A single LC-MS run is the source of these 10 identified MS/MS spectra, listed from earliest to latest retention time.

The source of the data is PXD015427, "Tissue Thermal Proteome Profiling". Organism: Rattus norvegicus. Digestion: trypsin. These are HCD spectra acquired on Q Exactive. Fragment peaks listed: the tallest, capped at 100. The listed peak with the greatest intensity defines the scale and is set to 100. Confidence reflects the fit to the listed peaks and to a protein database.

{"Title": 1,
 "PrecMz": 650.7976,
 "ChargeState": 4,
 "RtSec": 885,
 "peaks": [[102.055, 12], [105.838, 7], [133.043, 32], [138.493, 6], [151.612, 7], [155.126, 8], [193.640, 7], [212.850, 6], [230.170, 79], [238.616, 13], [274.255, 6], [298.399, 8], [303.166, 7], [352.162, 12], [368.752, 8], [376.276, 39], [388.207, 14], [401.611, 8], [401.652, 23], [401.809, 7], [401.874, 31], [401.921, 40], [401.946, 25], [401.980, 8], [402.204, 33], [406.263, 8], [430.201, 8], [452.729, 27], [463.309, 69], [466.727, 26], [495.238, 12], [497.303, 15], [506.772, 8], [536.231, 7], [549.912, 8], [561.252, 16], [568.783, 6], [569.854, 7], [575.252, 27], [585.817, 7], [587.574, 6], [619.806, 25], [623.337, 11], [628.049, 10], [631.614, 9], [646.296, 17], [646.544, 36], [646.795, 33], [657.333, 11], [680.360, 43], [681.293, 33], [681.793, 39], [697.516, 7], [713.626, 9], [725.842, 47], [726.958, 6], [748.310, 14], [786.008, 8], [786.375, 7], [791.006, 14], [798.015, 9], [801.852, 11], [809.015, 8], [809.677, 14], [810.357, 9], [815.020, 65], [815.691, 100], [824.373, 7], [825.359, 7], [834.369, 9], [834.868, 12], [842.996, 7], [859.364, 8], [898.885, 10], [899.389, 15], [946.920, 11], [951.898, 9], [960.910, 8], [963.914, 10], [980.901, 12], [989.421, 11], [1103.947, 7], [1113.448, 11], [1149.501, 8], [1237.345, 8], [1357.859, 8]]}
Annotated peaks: {"376.276": "y1", "463.309": "y2", "623.337": "y3", "680.360": "y4", "619.806": "y9^2+", "725.842": "y11^2+", "834.369": "y13^2+", "898.885": "y14^2+", "193.640": "b1^2+", "402.204": "b4^2+", "466.727": "b5^2+", "495.238": "b6^2+", "1149.501": "b7", "575.252": "b7^2+", "681.293": "b9^2+", "303.166": "y3-H2O^2+", "825.359": "y13-H2O^2+", "497.303": "b2-NH3", "657.333": "b3-NH3", "786.375": "b4-NH3", "951.898": "b14-NH3^2+", "1103.947": "b17-NH3^2+", "646.296": "prec-NH3^4+", "102.055": "imm. E", "133.043": "imm. C(cam)", "230.170": "cleaved tag", "646.544": "prec-NH3^4+ M+1", "646.795": "prec-NH3^4+ M+2", "681.793": "b9^2+ M+1", "834.868": "y13^2+ M+1", "899.389": "y14^2+ M+1"}
Assignment: [TMT6plex]-RQC[Carbamidomethyl]EEGC[Carbamidomethyl]PDRESGEGC[Carbamidomethyl]SK[TMT6plex] via the M+1 peak (near certain)
Observed mass: 2599.161 Da (M+1 peak)

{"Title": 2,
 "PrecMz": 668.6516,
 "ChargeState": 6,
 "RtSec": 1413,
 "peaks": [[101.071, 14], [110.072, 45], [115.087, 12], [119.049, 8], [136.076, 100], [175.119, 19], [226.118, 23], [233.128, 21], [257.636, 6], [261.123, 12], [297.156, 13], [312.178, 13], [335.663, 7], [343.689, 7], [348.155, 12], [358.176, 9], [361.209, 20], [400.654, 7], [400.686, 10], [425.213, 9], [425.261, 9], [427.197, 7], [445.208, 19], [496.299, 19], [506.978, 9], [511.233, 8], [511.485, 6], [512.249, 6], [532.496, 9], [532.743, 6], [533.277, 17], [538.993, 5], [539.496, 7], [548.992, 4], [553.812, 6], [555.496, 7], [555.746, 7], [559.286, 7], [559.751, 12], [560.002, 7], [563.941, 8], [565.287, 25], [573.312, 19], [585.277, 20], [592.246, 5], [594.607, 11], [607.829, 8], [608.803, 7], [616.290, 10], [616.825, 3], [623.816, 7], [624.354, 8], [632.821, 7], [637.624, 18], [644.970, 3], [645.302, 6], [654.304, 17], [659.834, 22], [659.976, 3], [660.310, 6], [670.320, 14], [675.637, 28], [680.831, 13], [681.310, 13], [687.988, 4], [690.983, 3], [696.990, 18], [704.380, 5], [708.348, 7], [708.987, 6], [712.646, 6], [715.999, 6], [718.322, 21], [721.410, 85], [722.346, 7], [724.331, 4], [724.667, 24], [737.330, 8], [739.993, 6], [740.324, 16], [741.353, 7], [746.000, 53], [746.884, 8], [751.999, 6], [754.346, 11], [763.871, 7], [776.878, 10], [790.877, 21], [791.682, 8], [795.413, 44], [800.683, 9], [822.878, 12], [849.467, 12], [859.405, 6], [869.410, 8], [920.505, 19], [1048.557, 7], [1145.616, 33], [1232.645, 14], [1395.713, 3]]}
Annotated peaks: {"175.119": "y1", "312.178": "y2", "425.261": "y3", "496.299": "y4", "624.354": "y5", "721.410": "y6", "361.209": "y6^2+", "849.467": "y7", "920.505": "y8", "1048.557": "y9", "1145.616": "y10", "573.312": "y10^2+", "1232.645": "y11", "616.825": "y11^2+", "1395.713": "y12", "746.884": "y13^2+", "795.413": "y14^2+", "533.277": "b3", "565.287": "b8^2+", "608.803": "b9^2+", "680.831": "b11^2+", "754.346": "b12^2+", "822.878": "b13^2+", "594.607": "b14^3+", "637.624": "b15^3+", "675.637": "b16^3+", "718.322": "b17^3+", "751.999": "b18^3+", "704.380": "y6-NH3", "226.118": "PQ internal", "233.128": "YP-CO internal", "261.123": "YP internal", "297.156": "PQA internal", "348.155": "PYS internal", "358.176": "YPP internal", "425.213": "PQAQ internal", "445.208": "PPYS internal", "670.320": "PPYSPQ internal", "101.071": "imm. Q", "110.072": "imm. H", "136.076": "imm. Y"}
Assignment: [TMT6plex]-SSEPVREDSSGM[Oxidation]HHENQTYPPYSPQAQPQAIHR via the M+1 peak (very likely); or [TMT6plex]-SSEPVREDSSGM[Oxidation]HHEN[Deamidated]QTYPPYSPQAQPQAIHR (long shot)
The extra dalton could be deamidation or an isotope peak.
Observed mass: 4005.866 Da (M+1 peak)

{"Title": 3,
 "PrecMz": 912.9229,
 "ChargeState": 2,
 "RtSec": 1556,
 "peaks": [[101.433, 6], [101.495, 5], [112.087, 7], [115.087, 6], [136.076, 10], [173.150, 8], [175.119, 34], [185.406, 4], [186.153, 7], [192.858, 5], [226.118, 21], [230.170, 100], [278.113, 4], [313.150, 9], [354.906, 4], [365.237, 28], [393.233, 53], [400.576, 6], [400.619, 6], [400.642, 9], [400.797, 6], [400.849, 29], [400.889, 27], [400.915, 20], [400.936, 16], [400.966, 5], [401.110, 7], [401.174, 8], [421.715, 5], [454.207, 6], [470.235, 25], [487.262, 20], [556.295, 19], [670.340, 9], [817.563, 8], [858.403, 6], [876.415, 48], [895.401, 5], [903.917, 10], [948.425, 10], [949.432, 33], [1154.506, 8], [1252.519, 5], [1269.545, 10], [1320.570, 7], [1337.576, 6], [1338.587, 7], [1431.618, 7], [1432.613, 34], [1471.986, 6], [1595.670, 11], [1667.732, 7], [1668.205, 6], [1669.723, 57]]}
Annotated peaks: {"175.119": "y1", "487.262": "y4", "876.415": "y8", "1154.506": "y10", "1431.618": "y12", "393.233": "b1", "556.295": "b2", "670.340": "b3", "948.425": "b5", "1337.576": "b9", "470.235": "y4-NH3", "858.403": "y8-H2O", "365.237": "a1", "903.917": "prec-NH3^2+", "313.150": "SQP internal", "112.087": "imm. R-NH3", "136.076": "imm. Y", "230.170": "cleaved tag", "949.432": "b5 M+1", "1338.587": "b9 M+1", "1432.613": "y12 M+1"}
Assignment: [TMT6plex]-YYNYDSSSQPQSR via the M+1 peak (near certain)
Observed mass: 1823.831 Da (M+1 peak)

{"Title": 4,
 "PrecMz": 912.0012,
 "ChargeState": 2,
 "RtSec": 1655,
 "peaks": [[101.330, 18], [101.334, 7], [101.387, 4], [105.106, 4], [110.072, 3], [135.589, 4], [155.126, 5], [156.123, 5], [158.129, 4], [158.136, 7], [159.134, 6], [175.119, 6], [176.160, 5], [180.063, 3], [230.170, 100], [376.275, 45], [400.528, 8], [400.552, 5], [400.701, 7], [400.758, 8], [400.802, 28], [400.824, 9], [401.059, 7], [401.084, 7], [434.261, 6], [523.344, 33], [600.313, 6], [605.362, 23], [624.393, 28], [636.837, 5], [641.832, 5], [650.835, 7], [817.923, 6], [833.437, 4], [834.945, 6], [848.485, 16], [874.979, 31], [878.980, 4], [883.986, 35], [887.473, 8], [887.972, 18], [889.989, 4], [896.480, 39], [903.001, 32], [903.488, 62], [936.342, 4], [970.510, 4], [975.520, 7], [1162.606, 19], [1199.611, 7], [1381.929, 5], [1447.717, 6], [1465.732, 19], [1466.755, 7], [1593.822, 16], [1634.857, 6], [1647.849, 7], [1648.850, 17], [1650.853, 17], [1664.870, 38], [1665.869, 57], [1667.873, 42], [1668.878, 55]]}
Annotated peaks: {"376.275": "y1", "523.344": "y2", "624.393": "y3", "848.485": "y5", "1162.606": "y9", "434.261": "b2", "975.520": "b8", "1199.611": "b10", "600.313": "b10^2+", "650.835": "b11^2+", "1447.717": "b12", "641.832": "b11-H2O^2+", "903.001": "prec-H2O^2+", "903.488": "prec-NH3^2+", "110.072": "imm. H", "230.170": "cleaved tag"}
Assignment: [TMT6plex]-GFGR[Methyl]GGAESHTFK[TMT6plex] (very likely)
Observed mass: 1821.988 Da

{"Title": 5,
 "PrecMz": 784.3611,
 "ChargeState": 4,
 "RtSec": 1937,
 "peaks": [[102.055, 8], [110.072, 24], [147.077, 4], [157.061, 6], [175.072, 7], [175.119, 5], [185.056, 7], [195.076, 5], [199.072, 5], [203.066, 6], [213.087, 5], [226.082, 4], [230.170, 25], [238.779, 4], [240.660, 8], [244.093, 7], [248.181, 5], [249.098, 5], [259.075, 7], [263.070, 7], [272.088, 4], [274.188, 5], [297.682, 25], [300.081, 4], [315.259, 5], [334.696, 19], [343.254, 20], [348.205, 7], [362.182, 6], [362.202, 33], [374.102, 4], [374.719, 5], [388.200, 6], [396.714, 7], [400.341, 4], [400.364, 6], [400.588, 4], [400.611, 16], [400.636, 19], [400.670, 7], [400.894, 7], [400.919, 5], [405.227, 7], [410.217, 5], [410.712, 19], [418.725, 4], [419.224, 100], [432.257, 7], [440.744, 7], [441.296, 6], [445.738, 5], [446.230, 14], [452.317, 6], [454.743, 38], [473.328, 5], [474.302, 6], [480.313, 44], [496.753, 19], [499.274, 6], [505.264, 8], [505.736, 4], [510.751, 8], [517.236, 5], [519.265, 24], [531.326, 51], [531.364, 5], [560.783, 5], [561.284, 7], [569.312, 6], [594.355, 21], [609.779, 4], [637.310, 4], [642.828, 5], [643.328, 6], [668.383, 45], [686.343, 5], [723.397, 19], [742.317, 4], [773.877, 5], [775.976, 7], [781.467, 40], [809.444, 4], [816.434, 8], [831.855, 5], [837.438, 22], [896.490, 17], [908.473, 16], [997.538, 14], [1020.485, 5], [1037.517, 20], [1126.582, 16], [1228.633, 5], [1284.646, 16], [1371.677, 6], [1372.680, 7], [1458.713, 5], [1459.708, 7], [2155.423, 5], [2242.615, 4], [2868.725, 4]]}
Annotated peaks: {"274.188": "y2", "474.302": "y4", "531.326": "y5", "668.383": "y6", "334.696": "y6^2+", "781.467": "y7", "896.490": "y8", "997.538": "y9", "499.274": "y9^2+", "1126.582": "y10", "1284.646": "y12", "642.828": "y12^2+", "1371.677": "y13", "686.343": "y13^2+", "1458.713": "y14", "343.254": "b1", "480.313": "b2", "240.660": "b2^2+", "594.355": "b3", "297.682": "b3^2+", "723.397": "b4", "362.202": "b4^2+", "837.438": "b5", "419.224": "b5^2+", "908.473": "b6", "454.743": "b6^2+", "1037.517": "b7", "519.265": "b7^2+", "410.217": "b5-H2O^2+", "410.712": "b5-NH3^2+", "445.738": "b6-H2O^2+", "446.230": "b6-NH3^2+", "1020.485": "b7-NH3", "510.751": "b7-NH3^2+", "742.317": "b11-H2O^2+", "315.259": "a1", "452.317": "a2", "809.444": "a5", "147.077": "SS-CO internal", "157.061": "SS-H2O internal", "175.072": "SS internal", "185.056": "DS-H2O internal", "203.066": "DS internal", "226.082": "NE-H2O internal", "244.093": "NE internal", "263.070": "M[Oxidation]D internal", "102.055": "imm. E", "110.072": "imm. H", "230.170": "cleaved tag", "643.328": "y12^2+ M+1", "1372.680": "y13 M+1", "1459.708": "y14 M+1"}
Assignment: [TMT6plex]-LHNENAEM[Oxidation]DSDSSSSGTETDLHGSLRV via the M+1 peak (near certain)
Observed mass: 3133.415 Da (M+1 peak)

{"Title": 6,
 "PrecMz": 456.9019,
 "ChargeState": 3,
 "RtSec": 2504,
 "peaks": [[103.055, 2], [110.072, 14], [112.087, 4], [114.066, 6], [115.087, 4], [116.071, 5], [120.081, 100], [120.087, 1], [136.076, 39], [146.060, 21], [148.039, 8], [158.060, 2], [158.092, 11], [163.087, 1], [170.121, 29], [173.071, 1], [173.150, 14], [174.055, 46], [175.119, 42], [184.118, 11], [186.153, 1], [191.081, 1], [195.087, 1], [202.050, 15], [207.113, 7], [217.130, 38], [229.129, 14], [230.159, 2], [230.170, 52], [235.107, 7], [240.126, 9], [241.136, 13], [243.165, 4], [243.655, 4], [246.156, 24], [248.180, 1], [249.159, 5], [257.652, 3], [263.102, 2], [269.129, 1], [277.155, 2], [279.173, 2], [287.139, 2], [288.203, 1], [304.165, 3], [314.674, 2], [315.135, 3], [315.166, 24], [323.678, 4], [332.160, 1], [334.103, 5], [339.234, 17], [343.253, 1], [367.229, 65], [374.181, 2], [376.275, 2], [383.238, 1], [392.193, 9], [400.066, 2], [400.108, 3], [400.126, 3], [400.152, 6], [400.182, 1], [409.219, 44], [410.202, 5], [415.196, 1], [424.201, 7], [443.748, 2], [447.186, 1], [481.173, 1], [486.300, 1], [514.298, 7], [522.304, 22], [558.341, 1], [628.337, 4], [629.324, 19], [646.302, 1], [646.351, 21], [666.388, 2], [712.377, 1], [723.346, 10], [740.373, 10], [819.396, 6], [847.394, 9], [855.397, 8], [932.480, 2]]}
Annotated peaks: {"175.119": "y1", "246.156": "y2", "409.219": "y3", "522.304": "y4", "740.373": "y5", "855.397": "y6", "367.229": "b1", "184.118": "b1^2+", "514.298": "b2", "257.652": "b2^2+", "629.324": "b3", "315.166": "b3^2+", "847.394": "b4", "424.201": "b4^2+", "158.092": "y1-NH3", "229.129": "y2-NH3", "392.193": "y3-NH3", "723.346": "y5-NH3", "415.196": "b4-H2O^2+", "339.234": "a1", "486.300": "a2", "819.396": "a4", "207.113": "YA-CO internal", "235.107": "YA internal", "249.159": "LY-CO internal", "263.102": "FD internal", "277.155": "LY internal", "304.165": "W[Dioxidation]L-CO internal", "332.160": "W[Dioxidation]L internal", "334.103": "DW[Dioxidation] internal", "447.186": "DW[Dioxidation]L internal", "481.173": "FDW[Dioxidation] internal", "110.072": "imm. H", "112.087": "imm. R-NH3", "120.081": "imm. F", "136.076": "imm. Y", "230.170": "cleaved tag"}
Assignment: [TMT6plex]-HFDW[Dioxidation]LYAR (very likely)
Observed mass: 1367.684 Da

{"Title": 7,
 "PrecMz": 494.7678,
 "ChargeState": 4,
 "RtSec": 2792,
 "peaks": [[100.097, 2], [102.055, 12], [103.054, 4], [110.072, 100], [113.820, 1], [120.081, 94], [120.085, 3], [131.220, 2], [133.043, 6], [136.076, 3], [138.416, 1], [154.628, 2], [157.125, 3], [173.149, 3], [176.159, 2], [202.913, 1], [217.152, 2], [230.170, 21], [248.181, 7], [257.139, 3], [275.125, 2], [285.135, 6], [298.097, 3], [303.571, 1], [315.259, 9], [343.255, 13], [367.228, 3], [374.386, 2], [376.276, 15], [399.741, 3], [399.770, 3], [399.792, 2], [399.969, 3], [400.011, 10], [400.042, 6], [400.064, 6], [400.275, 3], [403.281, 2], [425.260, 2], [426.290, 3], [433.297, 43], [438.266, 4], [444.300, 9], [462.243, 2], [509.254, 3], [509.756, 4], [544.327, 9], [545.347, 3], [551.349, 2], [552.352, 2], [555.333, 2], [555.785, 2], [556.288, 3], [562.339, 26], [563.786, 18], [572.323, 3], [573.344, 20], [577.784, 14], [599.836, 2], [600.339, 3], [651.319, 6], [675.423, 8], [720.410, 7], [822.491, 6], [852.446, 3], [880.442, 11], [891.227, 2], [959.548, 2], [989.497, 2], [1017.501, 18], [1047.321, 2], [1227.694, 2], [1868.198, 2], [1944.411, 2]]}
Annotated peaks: {"376.276": "y1", "433.297": "y2", "217.152": "y2^2+", "562.339": "y3", "675.423": "y4", "822.491": "y5", "959.548": "y6", "343.255": "b1", "444.300": "b2", "573.344": "b3", "720.410": "b4", "880.442": "b5", "1017.501": "b6", "509.254": "b6^2+", "577.784": "b7^2+", "651.319": "b8^2+", "544.327": "y3-H2O", "426.290": "b2-H2O", "555.333": "b3-H2O", "315.259": "a1", "545.347": "a3", "852.446": "a5", "257.139": "HF-CO internal", "275.125": "HH internal", "285.135": "HF internal", "298.097": "C[Carbamidomethyl]H internal", "102.055": "imm. E", "110.072": "imm. H", "120.081": "imm. F", "133.043": "imm. C(cam)", "230.170": "cleaved tag", "509.756": "b6^2+ M+1"}
Assignment: [TMT6plex]-ITQ[Deamidated]FC[Carbamidomethyl]HHFLEGK[TMT6plex] (near certain)
Observed mass: 1975.042 Da

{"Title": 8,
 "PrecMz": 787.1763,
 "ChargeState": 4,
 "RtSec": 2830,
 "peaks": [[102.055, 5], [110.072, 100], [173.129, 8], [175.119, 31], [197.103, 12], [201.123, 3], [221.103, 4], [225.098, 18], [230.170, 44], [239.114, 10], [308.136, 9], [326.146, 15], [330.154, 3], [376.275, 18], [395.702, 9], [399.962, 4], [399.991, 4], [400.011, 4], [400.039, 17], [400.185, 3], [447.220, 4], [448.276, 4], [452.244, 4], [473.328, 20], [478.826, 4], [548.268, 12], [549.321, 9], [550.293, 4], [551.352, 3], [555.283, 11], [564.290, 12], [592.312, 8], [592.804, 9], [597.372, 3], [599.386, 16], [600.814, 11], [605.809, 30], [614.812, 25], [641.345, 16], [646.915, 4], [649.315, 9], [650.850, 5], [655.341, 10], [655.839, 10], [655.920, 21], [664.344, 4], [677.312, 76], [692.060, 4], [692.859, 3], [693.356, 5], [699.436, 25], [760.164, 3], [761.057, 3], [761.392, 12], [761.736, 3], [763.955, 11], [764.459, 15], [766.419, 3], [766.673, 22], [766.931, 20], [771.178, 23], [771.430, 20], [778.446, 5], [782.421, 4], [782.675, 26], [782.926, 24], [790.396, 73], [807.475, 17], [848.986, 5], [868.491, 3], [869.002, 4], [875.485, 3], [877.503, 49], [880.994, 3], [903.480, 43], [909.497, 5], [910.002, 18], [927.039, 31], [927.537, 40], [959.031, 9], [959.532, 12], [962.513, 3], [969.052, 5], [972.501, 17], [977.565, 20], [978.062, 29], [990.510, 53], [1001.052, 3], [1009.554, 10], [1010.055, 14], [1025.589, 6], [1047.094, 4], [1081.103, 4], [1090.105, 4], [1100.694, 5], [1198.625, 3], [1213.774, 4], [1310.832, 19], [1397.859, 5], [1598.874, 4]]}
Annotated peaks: {"175.119": "y1", "599.386": "y5", "478.826": "y6^2+", "1100.694": "y8", "1213.774": "y9", "1310.832": "y10", "655.920": "y10^2+", "1397.859": "y11", "699.436": "y11^2+", "763.955": "y12^2+", "807.475": "y13^2+", "880.994": "y14^2+", "909.497": "y15^2+", "959.031": "y16^2+", "1009.554": "y17^2+", "447.220": "b2", "548.268": "b3", "677.312": "b4", "790.396": "b5", "903.480": "b6", "990.510": "b7", "564.290": "b8^2+", "614.812": "b9^2+", "664.344": "b10^2+", "692.859": "b11^2+", "646.915": "y10-H2O^2+", "848.986": "y14-CH4SO^2+", "877.503": "y15-CH4SO^2+", "927.039": "y16-CH4SO^2+", "977.565": "y17-CH4SO^2+", "1001.052": "y17-NH3^2+", "972.501": "b7-H2O", "555.283": "b8-H2O^2+", "605.809": "b9-H2O^2+", "655.341": "b10-H2O^2+", "649.315": "a4", "875.485": "a6", "962.513": "a7", "782.421": "prec-H2O^4+", "782.675": "prec-NH3^4+", "173.129": "IS-CO internal", "197.103": "SH-CO internal", "201.123": "IS internal", "221.103": "HT-H2O internal", "225.098": "SH internal", "239.114": "HT internal", "308.136": "SHT-H2O internal", "326.146": "SHT internal", "102.055": "imm. E", "110.072": "imm. H", "230.170": "cleaved tag", "655.839": "b10-H2O^2+ M+1", "693.356": "b11^2+ M+1", "764.459": "y12^2+ M+1", "782.926": "prec-NH3^4+ M+1", "910.002": "y15^2+ M+1", "927.537": "y16-CH4SO^2+ M+1", "959.532": "y16^2+ M+1", "978.062": "y17-CH4SO^2+ M+1", "1010.055": "y17^2+ M+1"}
Assignment: [TMT6plex]-GC[Carbamidomethyl]TEIISHTVGM[Oxidation]SESPLGSK[TMT6plex]PTLLR via the M+1 peak (near certain)
Observed mass: 3144.676 Da (M+1 peak)

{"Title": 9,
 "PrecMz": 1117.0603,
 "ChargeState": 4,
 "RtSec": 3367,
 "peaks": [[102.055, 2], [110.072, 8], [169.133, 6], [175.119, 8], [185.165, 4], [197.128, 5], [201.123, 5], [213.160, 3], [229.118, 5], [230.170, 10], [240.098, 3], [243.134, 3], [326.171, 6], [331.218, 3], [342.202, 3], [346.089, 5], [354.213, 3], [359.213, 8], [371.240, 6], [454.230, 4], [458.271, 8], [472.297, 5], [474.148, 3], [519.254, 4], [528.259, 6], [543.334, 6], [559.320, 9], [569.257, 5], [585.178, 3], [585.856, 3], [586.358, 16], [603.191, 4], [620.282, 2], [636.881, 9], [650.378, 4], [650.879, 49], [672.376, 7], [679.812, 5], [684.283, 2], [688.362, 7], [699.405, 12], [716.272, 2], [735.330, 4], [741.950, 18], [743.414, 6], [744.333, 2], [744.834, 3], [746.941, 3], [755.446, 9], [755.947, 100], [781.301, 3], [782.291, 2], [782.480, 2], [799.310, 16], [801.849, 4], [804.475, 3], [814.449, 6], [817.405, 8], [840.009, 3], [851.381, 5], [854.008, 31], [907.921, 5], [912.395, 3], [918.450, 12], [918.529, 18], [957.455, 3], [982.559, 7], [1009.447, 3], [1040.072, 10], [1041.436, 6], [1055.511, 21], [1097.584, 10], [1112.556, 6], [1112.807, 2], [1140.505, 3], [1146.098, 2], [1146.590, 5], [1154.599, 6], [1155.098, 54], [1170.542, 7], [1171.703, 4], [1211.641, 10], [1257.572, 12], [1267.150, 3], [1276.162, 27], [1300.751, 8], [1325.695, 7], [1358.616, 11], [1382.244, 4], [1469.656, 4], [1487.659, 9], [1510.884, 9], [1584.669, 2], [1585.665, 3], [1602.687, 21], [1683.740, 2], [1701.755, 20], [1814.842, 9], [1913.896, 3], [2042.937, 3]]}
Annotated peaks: {"175.119": "y1", "371.240": "y3", "458.271": "y4", "559.320": "y5", "688.362": "y6", "817.405": "y7", "918.450": "y8", "1055.511": "y9", "528.259": "y9^2+", "1170.542": "y10", "1257.572": "y11", "1358.616": "y12", "679.812": "y12^2+", "1487.659": "y13", "744.333": "y13^2+", "1602.687": "y14", "801.849": "y14^2+", "1701.755": "y15", "851.381": "y15^2+", "1814.842": "y16", "907.921": "y16^2+", "1913.896": "y17", "957.455": "y17^2+", "2042.937": "y18", "359.213": "b1", "472.297": "b2", "543.334": "b3", "672.376": "b4", "743.414": "b5", "814.449": "b6", "1171.703": "b7", "586.358": "b7^2+", "1300.751": "b8", "650.879": "b8^2+", "699.405": "b9^2+", "1510.884": "b10", "755.947": "b10^2+", "804.475": "b11^2+", "854.008": "b12^2+", "918.529": "b13^2+", "982.559": "b14^2+", "1040.072": "b15^2+", "1097.584": "b16^2+", "1155.098": "b17^2+", "1211.641": "b18^2+", "1276.162": "b19^2+", "1325.695": "b20^2+", "1382.244": "b21^2+", "354.213": "y3-NH3", "519.254": "y9-H2O^2+", "620.282": "y11-H2O^2+", "1469.656": "y13-H2O", "735.330": "y13-H2O^2+", "1584.669": "y14-H2O", "1585.665": "y14-NH3", "1683.740": "y15-H2O", "746.941": "b10-H2O^2+", "1146.098": "b17-H2O^2+", "1146.590": "b17-NH3^2+", "1267.150": "b19-H2O^2+", "331.218": "a1", "1112.556": "prec-NH3^4+", "169.133": "PV-CO internal", "185.165": "VI-CO internal", "197.128": "PV internal", "201.123": "VE-CO internal", "213.160": "VI internal", "229.118": "VE internal", "243.134": "IE internal", "326.171": "PVE internal", "342.202": "IEV internal", "346.089": "DDD internal", "454.230": "PVEQ internal", "474.148": "QDDD internal", "569.257": "PVEQD internal", "684.283": "PVEQDD internal", "102.055": "imm. E", "110.072": "imm. H", "230.170": "cleaved tag", "744.834": "y13^2+ M+1", "1112.807": "prec-NH3^4+ M+1"}
Assignment: [TMT6plex]-ELAEAAK[TMT6plex]EPLPVEQDDDIEVIVDETSDHTEETSPVR via the M+1 peak (near certain)
Observed mass: 4464.212 Da (M+1 peak)

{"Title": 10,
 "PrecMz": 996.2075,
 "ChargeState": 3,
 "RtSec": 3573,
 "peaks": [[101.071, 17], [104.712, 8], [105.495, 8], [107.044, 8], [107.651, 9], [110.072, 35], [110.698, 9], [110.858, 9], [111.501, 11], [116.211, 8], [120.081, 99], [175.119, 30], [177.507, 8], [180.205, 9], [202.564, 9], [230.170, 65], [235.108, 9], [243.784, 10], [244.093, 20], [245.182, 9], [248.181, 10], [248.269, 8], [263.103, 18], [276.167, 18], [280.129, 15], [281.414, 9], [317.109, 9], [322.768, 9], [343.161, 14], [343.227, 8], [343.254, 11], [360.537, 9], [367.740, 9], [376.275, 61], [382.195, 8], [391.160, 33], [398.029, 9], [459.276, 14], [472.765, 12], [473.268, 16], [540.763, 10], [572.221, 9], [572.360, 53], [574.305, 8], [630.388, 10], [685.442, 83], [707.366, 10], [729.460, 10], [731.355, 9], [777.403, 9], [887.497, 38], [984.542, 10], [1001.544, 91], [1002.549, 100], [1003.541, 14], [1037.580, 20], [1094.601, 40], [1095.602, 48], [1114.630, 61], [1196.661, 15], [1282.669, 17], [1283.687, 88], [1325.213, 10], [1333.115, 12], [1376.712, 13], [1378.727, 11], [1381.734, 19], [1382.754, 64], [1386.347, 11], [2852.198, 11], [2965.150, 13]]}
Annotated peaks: {"175.119": "y1", "276.167": "y2", "630.388": "y5", "729.460": "y6", "1037.580": "y10", "1094.601": "y11", "1282.669": "y13", "1381.734": "y14", "459.276": "b2", "572.360": "b3", "685.442": "b4", "887.497": "b6", "1001.544": "b8", "1114.630": "b9", "1376.712": "b11", "235.108": "FD-CO internal", "244.093": "DQ internal", "263.103": "FD internal", "317.109": "SDGG internal", "343.161": "DQV internal", "391.160": "FDQ internal", "101.071": "imm. Q", "110.072": "imm. H", "120.081": "imm. F", "230.170": "cleaved tag", "1002.549": "b8 M+1", "1095.602": "y11 M+1"}
Assignment: [TMT6plex]-TQLISDGGIFDQVVSTGGGGHVQLLTR via the M+2 peak (near certain)
Observed mass: 2985.601 Da (M+2 peak)